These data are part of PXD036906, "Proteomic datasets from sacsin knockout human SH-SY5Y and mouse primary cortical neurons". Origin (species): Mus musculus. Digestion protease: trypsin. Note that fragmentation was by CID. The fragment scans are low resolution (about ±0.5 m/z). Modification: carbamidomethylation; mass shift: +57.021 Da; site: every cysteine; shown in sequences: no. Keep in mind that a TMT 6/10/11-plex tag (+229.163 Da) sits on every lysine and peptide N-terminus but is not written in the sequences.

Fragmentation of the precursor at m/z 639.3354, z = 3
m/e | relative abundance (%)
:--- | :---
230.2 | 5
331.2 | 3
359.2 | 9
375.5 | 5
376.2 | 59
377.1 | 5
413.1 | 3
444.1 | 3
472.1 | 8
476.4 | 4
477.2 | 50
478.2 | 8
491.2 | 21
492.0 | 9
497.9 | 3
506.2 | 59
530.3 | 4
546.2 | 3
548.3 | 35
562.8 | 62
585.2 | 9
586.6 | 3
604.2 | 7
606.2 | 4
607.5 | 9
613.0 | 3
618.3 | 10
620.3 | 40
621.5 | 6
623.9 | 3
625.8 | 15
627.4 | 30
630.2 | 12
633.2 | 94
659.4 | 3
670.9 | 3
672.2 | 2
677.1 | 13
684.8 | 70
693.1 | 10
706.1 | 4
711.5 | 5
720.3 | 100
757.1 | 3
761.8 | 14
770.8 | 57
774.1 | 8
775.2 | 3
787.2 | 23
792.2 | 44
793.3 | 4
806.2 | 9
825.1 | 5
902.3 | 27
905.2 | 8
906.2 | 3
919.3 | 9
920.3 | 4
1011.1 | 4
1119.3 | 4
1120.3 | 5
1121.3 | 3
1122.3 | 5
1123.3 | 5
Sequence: HSAEGNWIDEATK
Probability correct: 0.99
Precursor mass error: +0.1 ppm
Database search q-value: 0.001
Protein match: Dynein axonemal light chain 1 (Dnal1, Q05A62)
Position in protein: 156-168
Protein's organism: Mus musculus
Stretches of unproven order: H1-N6
Interpreted peaks:
- b11(2+), 720.3
- precursor-H2O(3+), 633.2
- b10(2+), 684.8
- b8(2+), 562.8
- y1, 376.2
- b7(2+), 506.2
- b12(2+), 770.8
- y2, 477.2
- y5, 792.2
- b9(2+), 620.3
- y3, 548.3
- b12-H2O(2+), 761.8
- y4, 677.1
- y1-NH3, 359.2
- y2 iso1, 478.2
- y1 iso1, 377.1
- y5 iso1, 793.3
- y3-H2O, 530.3
- y4-H2O, 659.4
- y7(2+), 546.2
- b6(2+), 413.1